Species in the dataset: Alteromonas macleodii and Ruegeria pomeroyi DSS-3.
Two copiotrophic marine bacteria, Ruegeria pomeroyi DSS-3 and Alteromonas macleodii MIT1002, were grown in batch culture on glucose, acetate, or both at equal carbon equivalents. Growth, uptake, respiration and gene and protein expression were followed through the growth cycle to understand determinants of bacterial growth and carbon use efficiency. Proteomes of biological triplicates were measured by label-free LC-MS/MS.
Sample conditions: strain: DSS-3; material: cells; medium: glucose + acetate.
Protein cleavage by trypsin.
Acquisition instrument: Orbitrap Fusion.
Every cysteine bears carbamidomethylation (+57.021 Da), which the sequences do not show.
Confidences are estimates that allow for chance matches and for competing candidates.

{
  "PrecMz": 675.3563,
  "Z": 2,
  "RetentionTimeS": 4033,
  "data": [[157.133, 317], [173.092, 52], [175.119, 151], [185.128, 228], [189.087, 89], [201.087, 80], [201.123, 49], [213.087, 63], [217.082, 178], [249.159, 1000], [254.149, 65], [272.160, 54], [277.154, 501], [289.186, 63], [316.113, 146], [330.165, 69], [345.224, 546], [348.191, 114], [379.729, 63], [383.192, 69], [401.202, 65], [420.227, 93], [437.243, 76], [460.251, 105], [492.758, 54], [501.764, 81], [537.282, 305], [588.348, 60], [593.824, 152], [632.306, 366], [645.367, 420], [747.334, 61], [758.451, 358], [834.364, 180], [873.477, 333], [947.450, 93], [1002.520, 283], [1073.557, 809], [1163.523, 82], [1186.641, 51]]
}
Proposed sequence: YLAEDLGKDGIR
Probability correct: 99%
Modifications: none | Species: Ruegeria pomeroyi | Stretches of unproven order: G10-I11
Ions assigned: 249.159 = a2, 1073.557 = y10, 345.224 = y3, 277.154 = b2, 645.367 = y6, 758.451 = y7, 873.477 = y8, 537.282 = y10^2, 1002.520 = y9, 593.824 = y11^2, 175.119 = y1, 316.113 = internal-AED, 348.191 = b3, 460.251 = y4, 501.764 = y9^2, 201.087 = internal-AE, 437.243 = y8^2, 379.729 = y7^2, 588.348 = y5, 492.758 = y9-H2O^2, 173.092 = internal-AE-CO, 1186.641 = y11
Probable co-eluting peptide: ALSELSDPDMAAK, 2+, precursor 674.33. Ions: 185.128 = b2, 272.160 = b3, 289.186 = y3, 401.202 = b4, 420.227 = y4, 632.306 = y6, 747.334 = y7, 834.364 = y8, 947.450 = y9, 1163.523 = y11